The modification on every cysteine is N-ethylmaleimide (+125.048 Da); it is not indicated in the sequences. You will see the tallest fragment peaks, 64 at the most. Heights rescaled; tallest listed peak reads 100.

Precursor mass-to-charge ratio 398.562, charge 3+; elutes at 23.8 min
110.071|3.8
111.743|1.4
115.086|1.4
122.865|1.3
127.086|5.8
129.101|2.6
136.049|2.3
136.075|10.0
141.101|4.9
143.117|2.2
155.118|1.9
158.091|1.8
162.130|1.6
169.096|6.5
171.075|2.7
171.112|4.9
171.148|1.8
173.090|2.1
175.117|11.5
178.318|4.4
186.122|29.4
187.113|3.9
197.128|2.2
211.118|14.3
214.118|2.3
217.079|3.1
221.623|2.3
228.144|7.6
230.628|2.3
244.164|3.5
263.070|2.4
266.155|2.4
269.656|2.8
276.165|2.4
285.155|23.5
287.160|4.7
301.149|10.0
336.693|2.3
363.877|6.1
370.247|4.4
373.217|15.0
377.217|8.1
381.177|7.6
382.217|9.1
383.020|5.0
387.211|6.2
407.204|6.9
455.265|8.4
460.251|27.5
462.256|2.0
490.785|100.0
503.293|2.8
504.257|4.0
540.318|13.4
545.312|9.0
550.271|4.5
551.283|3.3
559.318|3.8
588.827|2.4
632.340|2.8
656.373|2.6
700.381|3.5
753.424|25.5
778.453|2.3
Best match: NVARPPVSPTR (confidence 0.99)
Chemical formula: C51H88N18O15; Monoisotopic mass: 1192.6677 Da; Explained intensity: 63%; Cleavages seen: 10 of 10; Neutral mass: 1192.664 Da; Peptide ends: one end was not made by the enzyme; Residues the ladder does not order: none
Assignments:
y1	175.117
y2	276.165
y3	373.217
y3++	187.113
y4	460.251
y4++	230.628
y5	559.318
y6	656.373
y7	753.424
y7++	377.217
y8++	455.265
y9++	490.785
y10++	540.318
b2	214.118
b3	285.155
b5++	269.656
y1-NH3	158.091
y4-H2O++	221.623
a2	186.122
internal VA-CO	143.117
internal VA	171.112
internal PV	197.128
internal AR	228.144

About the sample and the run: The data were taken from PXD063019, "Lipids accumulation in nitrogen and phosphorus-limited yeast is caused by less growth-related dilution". The study's record names Yarrowia lipolytica and Rhodotorula toruloides. Experimental condition: strain: IFO0880; material: cells; method: label-free data-dependent acquisition, Orbitrap Fusion Lumos. Protease for the digest: trypsin. Fragmented using HCD.